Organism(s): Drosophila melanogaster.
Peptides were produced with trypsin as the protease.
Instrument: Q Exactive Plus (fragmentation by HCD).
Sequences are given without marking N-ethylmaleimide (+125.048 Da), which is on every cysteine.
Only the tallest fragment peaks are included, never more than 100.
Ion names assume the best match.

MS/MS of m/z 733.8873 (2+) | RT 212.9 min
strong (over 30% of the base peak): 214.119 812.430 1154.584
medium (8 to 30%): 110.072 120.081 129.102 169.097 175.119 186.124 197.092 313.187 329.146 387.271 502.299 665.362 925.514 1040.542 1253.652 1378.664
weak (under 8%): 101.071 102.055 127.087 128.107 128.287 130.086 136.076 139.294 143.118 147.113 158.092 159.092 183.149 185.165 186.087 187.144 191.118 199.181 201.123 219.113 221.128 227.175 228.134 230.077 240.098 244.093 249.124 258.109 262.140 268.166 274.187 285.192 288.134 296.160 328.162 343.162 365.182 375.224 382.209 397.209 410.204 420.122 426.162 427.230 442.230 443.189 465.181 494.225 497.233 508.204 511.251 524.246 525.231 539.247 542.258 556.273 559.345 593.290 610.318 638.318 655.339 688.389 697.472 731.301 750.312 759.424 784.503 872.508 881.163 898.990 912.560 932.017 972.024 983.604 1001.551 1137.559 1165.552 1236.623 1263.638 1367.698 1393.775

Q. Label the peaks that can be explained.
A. 214.119 -> b2+, 812.430 -> y6+, 1154.584 -> y9+, 1253.652 -> y10+, 925.514 -> y7+, 1040.542 -> y8+, 665.362 -> y5+, 120.081 -> Imm-F, 186.124 -> a2+, 175.119 -> y1+, 387.271 -> y3+, 197.092 -> b2-NH3+, 329.146 -> VND internal, 313.187 -> b3+, 502.299 -> y4+, 525.231 -> b5-NH3+, 443.189 -> NVND internal, 1137.559 -> y9-NH3+, 542.258 -> b5+, 343.162 -> NDI internal, 274.187 -> y2+, 136.076 -> Imm-Y, 328.162 -> NVN internal, 158.092 -> y1-NH3+, 230.077 -> ND internal, 638.318 -> b6-NH3+, 1367.698 -> y11+, 539.247 -> DIFY internal, 427.230 -> b4+, 655.339 -> b6+, 410.204 -> b4-NH3+, 1236.623 -> y10-NH3+, 296.160 -> b3-NH3+, 442.230 -> VNDI internal, 285.192 -> a3+, 524.246 -> b5-H2O+

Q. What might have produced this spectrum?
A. {"VNVNDIFYDLVR": 0.99}

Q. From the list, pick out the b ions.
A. b2, b3, b4, b5 and b6.